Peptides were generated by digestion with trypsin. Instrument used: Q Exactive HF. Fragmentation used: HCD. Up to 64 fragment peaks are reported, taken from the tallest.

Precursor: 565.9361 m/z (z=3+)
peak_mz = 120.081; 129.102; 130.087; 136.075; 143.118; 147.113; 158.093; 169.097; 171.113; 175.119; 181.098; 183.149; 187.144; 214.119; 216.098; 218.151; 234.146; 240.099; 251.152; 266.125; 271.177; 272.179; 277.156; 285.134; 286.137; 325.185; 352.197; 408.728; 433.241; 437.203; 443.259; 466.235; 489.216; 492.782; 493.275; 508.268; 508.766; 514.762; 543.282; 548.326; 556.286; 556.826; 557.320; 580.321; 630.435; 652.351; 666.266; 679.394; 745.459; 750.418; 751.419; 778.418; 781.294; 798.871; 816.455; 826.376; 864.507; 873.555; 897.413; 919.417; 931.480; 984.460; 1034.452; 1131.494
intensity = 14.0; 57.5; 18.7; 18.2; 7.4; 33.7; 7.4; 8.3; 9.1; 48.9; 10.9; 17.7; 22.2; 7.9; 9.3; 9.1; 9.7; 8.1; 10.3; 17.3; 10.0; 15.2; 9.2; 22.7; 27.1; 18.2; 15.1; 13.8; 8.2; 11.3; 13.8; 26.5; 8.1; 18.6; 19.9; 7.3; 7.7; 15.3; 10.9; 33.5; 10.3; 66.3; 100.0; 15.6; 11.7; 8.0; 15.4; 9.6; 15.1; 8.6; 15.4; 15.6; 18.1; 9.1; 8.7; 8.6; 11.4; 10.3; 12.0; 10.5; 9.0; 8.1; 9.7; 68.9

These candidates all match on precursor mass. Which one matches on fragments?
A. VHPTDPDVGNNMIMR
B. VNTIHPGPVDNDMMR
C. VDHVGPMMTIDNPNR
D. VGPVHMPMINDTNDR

B
Matched b and y ion counts: 2 for A, 10 for B, 2 for C and 2 for D.

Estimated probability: 99%
Peak labels:
y1-NH3 158.09
y1 175.12
b2 214.12
b8^2 408.73
y3 437.20
y8^2 489.22
y5 666.27
y6 781.29
y14^2 798.87
y9 1034.45
y10 1131.49